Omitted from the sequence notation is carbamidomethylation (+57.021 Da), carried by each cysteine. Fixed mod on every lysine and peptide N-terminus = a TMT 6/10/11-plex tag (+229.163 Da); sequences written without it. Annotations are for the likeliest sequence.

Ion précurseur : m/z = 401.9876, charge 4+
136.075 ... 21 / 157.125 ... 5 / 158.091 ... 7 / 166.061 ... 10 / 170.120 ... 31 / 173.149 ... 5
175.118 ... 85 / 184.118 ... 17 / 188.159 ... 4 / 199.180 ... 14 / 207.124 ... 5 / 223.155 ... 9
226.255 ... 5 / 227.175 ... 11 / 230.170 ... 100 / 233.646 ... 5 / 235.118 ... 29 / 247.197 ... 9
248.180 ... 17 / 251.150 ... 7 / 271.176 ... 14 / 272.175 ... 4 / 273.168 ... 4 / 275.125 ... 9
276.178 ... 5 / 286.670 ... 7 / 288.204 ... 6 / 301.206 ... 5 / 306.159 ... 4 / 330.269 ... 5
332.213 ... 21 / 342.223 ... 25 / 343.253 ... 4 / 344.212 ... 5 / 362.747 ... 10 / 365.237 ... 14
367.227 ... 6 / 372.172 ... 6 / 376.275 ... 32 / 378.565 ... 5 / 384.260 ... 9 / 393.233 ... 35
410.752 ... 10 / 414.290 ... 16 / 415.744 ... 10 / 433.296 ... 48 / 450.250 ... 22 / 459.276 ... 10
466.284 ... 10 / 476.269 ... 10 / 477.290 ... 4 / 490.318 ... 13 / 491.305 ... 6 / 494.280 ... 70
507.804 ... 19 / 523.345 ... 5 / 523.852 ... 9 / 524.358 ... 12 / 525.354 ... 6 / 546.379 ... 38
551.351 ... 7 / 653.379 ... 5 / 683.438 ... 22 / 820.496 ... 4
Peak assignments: 376.275: y1 +K, 433.296: y2 +G, 546.379: y3 +I, 683.438: y4 +H, 342.223: y4²⁺, 820.496: y5 +H, 410.752: y5²⁺, 459.276: y6²⁺ +P, 507.804: y7²⁺ +P, 393.233: b1 +Y, 494.280: b2 +T, 476.269: b2-H2O, 365.237: a1, 466.284: a2, 136.075: imm Y, 230.170: tag ion
Putative peptide: YTPPPHHIGK
Chance of being right: 99%
Modifications: only the fixed ones; Calculated mass: 1603.9240 Da; Bonds covered: 9 of 9; Source protein: NADH dehydrogenase [ubiquinone] iron-sulfur protein 5 (NDUFS5, O43920); Location: 92-101; Organism: Homo sapiens; Order not shown by the fragments: none

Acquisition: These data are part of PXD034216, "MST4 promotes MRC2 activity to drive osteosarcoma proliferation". Taxon: Homo sapiens. Sample details: strain: SaOS-2; material: osteosarcoma cells; tmt mix: MST4 overexpression and empty vector control, three replicates each. The protease here was trypsin. These are HCD spectra acquired on Orbitrap Fusion.